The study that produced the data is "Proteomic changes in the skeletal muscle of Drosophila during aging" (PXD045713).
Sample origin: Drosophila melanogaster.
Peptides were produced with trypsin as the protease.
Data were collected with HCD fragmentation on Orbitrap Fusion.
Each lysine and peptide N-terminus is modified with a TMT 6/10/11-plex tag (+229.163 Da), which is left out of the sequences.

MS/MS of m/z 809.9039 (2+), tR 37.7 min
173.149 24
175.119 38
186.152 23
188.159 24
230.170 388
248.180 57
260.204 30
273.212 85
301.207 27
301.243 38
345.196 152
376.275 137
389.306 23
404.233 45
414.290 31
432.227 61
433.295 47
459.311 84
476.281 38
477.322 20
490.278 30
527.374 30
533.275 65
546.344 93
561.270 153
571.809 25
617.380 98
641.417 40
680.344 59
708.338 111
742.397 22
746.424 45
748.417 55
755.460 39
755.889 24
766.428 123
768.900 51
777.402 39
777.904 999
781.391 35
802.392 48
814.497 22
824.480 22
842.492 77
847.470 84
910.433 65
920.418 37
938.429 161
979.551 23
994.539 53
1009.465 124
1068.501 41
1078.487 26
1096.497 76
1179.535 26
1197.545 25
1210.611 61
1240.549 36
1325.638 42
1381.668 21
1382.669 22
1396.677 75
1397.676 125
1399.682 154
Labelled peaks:
230.170  intact tag
345.196  b1
376.275  y1
404.233  a2
432.227  b2
459.311  y2-CH4SO
533.275  a3
546.344  y3-CH4SO
561.270  b3
617.380  y4-CH4SO
680.344  a4
708.338  b4
746.424  y5-CH4SO
777.904  precursor-CH4SO^2+
847.470  y6-CH4SO
910.433  a6
920.418  b6-H2O
938.429  b6
994.539  y7-CH4SO
1009.465  b7
1068.501  a8
1078.487  b8-H2O
1096.497  b8
1179.535  b9-CH4SO
1210.611  y9-CH4SO
Peptide: DSEFTEASM(ox)K
P(correct): 99%
Chemical formula: C63[13C]8H113N13[15N]2O25S
Calculated monoisotopic mass: 1617.7962 Da
Bond coverage: 8 of 9
Measured neutral mass: 1617.793 Da